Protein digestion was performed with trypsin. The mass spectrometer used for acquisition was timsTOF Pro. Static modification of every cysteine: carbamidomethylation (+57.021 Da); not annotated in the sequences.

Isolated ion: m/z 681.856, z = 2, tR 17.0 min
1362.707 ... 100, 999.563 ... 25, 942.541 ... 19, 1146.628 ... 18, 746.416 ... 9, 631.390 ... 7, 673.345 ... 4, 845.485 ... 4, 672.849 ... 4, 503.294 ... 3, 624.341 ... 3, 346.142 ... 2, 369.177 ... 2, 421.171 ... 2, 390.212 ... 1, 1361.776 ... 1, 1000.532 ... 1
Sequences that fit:
1. DTFGPVDKLNTR [99%]
PTMs: none
Elemental formula: C59H95N17O20
Calculated mass: 1361.6939 Da
Matched intensity: 99%
Cleavages seen: 9 of 11
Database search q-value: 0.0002
Peak annotations: b3-H2O (346.142) | internal-GPVD (369.177) | y3 (390.212) | b4 (421.171) | y4 (503.294) | y11 2+ (624.341) | y5 (631.390) | precursor-H2O 2+ (672.849) | precursor-NH3 2+ (673.345) | y6 (746.416) | y7 (845.485) | y8 (942.541) | y9 (999.563) | y10 (1146.628) | precursor (1362.707)